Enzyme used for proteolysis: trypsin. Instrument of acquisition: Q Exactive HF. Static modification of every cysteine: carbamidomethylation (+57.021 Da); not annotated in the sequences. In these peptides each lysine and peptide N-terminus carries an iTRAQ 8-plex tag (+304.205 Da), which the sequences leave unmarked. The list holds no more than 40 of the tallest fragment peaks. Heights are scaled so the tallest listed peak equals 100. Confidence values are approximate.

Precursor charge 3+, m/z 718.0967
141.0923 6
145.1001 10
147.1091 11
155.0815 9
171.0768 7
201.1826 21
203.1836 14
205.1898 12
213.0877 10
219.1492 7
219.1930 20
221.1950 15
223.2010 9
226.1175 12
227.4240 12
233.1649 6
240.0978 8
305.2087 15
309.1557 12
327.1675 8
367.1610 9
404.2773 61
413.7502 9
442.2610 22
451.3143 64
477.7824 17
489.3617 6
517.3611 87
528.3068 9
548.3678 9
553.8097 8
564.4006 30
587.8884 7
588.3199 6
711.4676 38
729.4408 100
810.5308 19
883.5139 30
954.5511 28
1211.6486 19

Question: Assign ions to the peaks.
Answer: 451.3143 -> y1 +K, 564.4006 -> y2 +L, 711.4676 -> y3 +F, 810.5308 -> y4 +V, 404.2773 -> b1 +V, 517.3611 -> b2 +L, 729.4408 -> b4 +PD, 883.5139 -> b6 +PG, 954.5511 -> b7 +A, 1211.6486 -> b10-H2O, 489.3617 -> a2, 155.0815 -> internal PG, 213.0877 -> internal PD, 226.1175 -> internal PGA, 367.1610 -> internal PDPG, 305.2087 -> tag ion

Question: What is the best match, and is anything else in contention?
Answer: {"VLPDPGATSSLVFLK": "99%"}

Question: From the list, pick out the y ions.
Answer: y1, y2, y3 and y4.